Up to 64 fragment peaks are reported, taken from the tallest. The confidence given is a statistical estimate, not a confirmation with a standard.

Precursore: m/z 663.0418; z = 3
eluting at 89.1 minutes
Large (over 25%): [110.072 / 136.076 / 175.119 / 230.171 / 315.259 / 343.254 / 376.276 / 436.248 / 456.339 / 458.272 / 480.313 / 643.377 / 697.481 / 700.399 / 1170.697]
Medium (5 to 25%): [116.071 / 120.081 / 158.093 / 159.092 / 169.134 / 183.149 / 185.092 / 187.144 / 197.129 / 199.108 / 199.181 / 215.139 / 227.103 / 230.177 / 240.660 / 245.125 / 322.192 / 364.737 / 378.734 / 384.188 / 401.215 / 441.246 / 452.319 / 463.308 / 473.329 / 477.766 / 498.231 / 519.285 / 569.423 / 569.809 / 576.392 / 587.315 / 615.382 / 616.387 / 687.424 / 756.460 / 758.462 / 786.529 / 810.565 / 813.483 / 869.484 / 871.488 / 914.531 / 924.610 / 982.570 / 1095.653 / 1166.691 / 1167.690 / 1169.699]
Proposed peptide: [TMT6plex]-IHYLDTTTLIEPVSR
Posterior probability: 99%
Calculated mass: 1986.0989 Da
Error: +2.4 ppm
Share of listed intensity explained: 64%
Bonds covered: 11 of 14
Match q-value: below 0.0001
Protein match: Adapter molecule crk (CRK, P46108)
Observed mass: 1986.104 Da
Order not shown by the fragments: P12-S14
Annotation: whole tag at 230.171, b2 at 480.313, Y immonium at 136.076, y4 at 458.272, b1 at 343.254, y1 at 175.119, H immonium at 110.072, b5++ at 436.248, b3 at 643.377, y6 at 700.399, a1 at 315.259, y5 at 587.315, b3++ at 322.192, b5 at 871.488, y8 at 914.531, y7 at 813.483, PV-CO internal at 169.134, y4-NH3 at 441.246, b2++ at 240.660, b6-H2O++ at 477.766, y1-NH3 at 158.093, a2 at 452.319, y2-NH3 at 245.125, PV internal at 197.129, b4 at 756.460, b4++ at 378.734, a3 at 615.382, TL-CO internal at 187.144, EP internal at 227.103, EP-CO internal at 199.108, TL internal at 215.139
Likely also present: [TMT6plex]-TLTAAAVSGAQPILSK[TMT6plex], charge 3, m/z 662.74; its peaks: y1 at 376.276, y2 at 463.308, y3 at 576.392, b4 at 616.387, b5 at 687.424, b6 at 758.462, y5 at 786.529

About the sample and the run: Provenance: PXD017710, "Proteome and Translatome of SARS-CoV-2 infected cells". Sample from Homo sapiens. Sample details: run type: fraction series; material: cells; fraction: 7. Cleavage enzyme: trypsin. These are HCD spectra acquired on Q Exactive HF.